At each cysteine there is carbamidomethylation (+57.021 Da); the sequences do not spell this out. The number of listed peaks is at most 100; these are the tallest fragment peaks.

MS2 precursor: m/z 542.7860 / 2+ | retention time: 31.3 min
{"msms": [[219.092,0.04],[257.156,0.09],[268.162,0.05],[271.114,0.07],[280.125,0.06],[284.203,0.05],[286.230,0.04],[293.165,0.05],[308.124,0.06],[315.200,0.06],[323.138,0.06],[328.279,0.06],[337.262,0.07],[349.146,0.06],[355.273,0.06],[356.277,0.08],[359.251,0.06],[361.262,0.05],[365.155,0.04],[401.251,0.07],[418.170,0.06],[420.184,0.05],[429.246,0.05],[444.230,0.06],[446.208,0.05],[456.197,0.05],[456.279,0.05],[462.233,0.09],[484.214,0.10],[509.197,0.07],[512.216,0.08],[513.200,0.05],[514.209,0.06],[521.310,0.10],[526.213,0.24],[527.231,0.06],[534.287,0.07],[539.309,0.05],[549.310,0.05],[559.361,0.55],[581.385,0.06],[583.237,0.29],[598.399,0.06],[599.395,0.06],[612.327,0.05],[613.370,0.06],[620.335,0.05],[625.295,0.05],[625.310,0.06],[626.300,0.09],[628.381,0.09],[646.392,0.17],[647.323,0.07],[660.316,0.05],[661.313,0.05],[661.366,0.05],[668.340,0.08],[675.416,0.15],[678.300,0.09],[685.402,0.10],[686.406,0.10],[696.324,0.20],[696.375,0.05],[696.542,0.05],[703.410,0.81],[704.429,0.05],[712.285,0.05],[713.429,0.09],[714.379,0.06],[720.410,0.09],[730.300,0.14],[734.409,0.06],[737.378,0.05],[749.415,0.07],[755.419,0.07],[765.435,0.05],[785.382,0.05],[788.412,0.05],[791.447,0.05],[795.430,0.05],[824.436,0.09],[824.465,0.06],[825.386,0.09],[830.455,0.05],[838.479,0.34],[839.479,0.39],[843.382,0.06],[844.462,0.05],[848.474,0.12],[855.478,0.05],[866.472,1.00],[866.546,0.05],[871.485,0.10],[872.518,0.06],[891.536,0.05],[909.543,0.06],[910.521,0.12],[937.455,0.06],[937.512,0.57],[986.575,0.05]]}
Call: KIIGFSGYAE (prob. 0.99)
Modifications: none | Precursor mass error: -2.4 ppm | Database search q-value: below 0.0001 | Species: Caulobacter vibrioides
Fragment matches: 526.213 y5 | 730.300 y7 +GF | 843.382 y8 +I | 355.273 b3 +KII | 559.361 b5 +GF | 646.392 b6 +S | 703.410 b7 +G | 866.472 b8 +Y | 937.512 b9 +A | 712.285 y7-H2O | 825.386 y8-H2O | 337.262 b3-H2O | 628.381 b6-H2O | 685.402 b7-H2O | 848.474 b8-H2O | 675.416 a7 | 838.479 a8 | 308.124 SGY internal

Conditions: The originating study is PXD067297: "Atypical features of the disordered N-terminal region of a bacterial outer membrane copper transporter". Sample: Caulobacter vibrioides NA1000. Sample details: strain: NA1000; medium: PYE. Protease for the digest: trypsin. These spectra were measured on timsTOF Pro.